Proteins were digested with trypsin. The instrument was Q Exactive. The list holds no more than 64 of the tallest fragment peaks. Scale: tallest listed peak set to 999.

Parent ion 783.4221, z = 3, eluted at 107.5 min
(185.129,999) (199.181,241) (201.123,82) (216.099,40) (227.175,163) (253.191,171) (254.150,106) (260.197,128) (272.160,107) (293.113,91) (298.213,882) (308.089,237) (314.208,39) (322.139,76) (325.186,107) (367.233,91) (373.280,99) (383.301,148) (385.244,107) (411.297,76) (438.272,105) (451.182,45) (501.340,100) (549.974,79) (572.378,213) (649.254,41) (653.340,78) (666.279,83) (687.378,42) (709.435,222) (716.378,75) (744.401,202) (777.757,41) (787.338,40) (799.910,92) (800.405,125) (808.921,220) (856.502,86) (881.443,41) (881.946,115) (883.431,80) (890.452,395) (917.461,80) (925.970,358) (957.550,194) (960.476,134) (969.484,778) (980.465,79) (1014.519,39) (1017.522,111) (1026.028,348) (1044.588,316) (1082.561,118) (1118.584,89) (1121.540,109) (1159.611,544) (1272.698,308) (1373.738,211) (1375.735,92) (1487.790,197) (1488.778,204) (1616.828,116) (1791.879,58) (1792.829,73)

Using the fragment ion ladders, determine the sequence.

The 3+ precursor at m/z 783.4221 corresponds to a neutral mass of 2347.244 Da.

From the C-terminus, the y series, with water plus one proton (19.018) as its origin:
y2 260.197: +241.179 = possibly K + L/I
y3 373.280: +113.083 = L/I
y4 501.340: +128.060 = Q
y5 572.378: +71.038 = A
y6 709.435: +137.057 = H
y7 856.502: +147.067 = F
y8 957.550: +101.048 = T
y9 1044.588: +87.038 = S
y10 1159.611: +115.023 = D
y11 1272.698: +113.087 = L/I
y12 1373.738: +101.040 = T
y13 1487.790: +114.052 = N
y14 1616.828: +129.038 = E
Going from the last y ion to the whole peptide (MH+): 731.42 = a stretch that the mass alone does not identify

b ions: N-terminus first, starting mass one proton (1.007):
b2 185.129: +184.122 = possibly A + L/I
b3 298.213: +113.084 = L/I
b4 411.297: +113.084 = L/I

The complement of y 1616.828 lies 321.13 from b 411.297: a stretch that the mass alone does not identify

These steps get as far as (184.122 Da)LL(321.13 Da)ENTLDSTFHAQL(241.179 Da), leaving the gaps open. I and L are not distinguished.

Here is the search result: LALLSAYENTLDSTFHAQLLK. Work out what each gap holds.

LA weighs 184.121, for the gap of 184.122.
SAY weighs 321.132, for the gap of 321.13.
LK weighs 241.179, for the gap of 241.179.
The whole peptide comes to 2347.242 Da, against 2347.244 measured.

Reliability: secure, 99%
Assignments: y2 = 260.197, y3 = 373.280, y4 = 501.340, y5 = 572.378, y6 = 709.435, y7 = 856.502, y8 = 957.550, y9 = 1044.588, y10 = 1159.611, y11 = 1272.698, y12 = 1373.738, y12^2 = 687.378, y13 = 1487.790, y13^2 = 744.401, y14 = 1616.828, y14^2 = 808.921, y15^2 = 890.452, y16^2 = 925.970, y17^2 = 969.484, y18^2 = 1026.028, y19^2 = 1082.561, b2 = 185.129, b3 = 298.213, b4 = 411.297, y14-18^2 = 799.910, y14-17^2 = 800.405, y15-18^2 = 881.443, y15-17^2 = 881.946, y16-17^2 = 917.461, y17-18^2 = 960.476, y18-17^2 = 1017.522, a4 = 383.301, p-17^3 = 777.757, internal-LL-28 = 199.181, internal-LS = 201.123, internal-NT = 216.099, internal-LL = 227.175, internal-LSA-18 = 254.150, internal-LSA = 272.160, internal-YE = 293.113, internal-LLS = 314.208, internal-SAY = 322.139, internal-ALLS = 385.244, internal-SAYE = 451.182